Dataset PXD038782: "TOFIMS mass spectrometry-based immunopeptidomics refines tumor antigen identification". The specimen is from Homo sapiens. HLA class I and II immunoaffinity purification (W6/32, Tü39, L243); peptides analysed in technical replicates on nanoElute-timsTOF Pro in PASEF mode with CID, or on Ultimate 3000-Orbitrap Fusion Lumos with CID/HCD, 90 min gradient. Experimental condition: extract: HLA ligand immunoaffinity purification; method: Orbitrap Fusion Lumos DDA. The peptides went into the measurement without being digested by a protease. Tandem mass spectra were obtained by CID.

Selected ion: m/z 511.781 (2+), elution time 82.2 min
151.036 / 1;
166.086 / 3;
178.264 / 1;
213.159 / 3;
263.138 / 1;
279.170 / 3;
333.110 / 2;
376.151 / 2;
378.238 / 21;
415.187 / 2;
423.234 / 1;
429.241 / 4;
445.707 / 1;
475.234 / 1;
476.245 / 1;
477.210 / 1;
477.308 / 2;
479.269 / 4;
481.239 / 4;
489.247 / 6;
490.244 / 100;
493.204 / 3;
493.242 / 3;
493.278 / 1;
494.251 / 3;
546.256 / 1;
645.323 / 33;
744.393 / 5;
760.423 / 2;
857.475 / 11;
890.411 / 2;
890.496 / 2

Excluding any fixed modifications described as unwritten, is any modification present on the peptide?
None.

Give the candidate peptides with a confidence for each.
* VYPADVVLF (confidence 0.99)

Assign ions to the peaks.
m/z 166.09: y1
m/z 279.17: y2
m/z 378.24: y3
m/z 477.31: y4
m/z 760.42: y7
m/z 263.14: b2
m/z 546.26: b5
m/z 645.32: b6
m/z 744.39: b7
m/z 857.48: b8

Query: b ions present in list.
b2, b5, b6, b7 and b8.